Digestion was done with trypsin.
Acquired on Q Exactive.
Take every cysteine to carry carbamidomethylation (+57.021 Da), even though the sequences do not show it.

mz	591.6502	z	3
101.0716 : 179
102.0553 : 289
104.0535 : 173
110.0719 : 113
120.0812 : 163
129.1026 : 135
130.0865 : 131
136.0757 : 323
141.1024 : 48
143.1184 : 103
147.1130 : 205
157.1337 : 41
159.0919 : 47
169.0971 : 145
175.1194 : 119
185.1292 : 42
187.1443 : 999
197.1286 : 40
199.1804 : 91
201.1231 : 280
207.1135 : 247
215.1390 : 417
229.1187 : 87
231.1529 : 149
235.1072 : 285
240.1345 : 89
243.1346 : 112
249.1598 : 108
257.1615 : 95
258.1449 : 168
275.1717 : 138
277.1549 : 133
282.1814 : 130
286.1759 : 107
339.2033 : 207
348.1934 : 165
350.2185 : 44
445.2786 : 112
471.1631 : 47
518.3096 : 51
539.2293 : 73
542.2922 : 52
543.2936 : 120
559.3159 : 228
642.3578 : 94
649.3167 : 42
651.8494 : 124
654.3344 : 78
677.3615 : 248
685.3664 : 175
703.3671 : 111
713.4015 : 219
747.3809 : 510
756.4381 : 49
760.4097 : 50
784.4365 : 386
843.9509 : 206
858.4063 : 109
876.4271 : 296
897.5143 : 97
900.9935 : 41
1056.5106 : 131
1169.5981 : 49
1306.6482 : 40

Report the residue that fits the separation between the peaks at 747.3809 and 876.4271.
The observed gap, 129.0462, agrees with the residue mass of glutamate (E), 129.0426.

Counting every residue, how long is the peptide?
A total of 17 residues.

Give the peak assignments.
y1 +K = 147.1130, y2 +Q = 275.1717, y4 +GI = 445.2786, y5 +N = 559.3159, y7 +GM = 747.3809, y8 +E = 876.4271, b2 +VP = 197.1286, b6 = 642.3578, b7 +A = 713.4015, b8 +A = 784.4365, b9 +L = 897.5143, y1-H2O = 129.1026, y1-NH3 = 130.0865, y2-H2O = 257.1615, y2-NH3 = 258.1449, y5-NH3 = 542.2922, y8-H2O = 858.4063, a8 = 756.4381, internal-PLQ = 339.2033, internal-PLQGF = 543.2936, immonium Q = 101.0716, immonium E = 102.0553, immonium M = 104.0535, immonium F = 120.0812

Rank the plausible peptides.
#1 VPLQGFAALEGMNGIQK (0.99)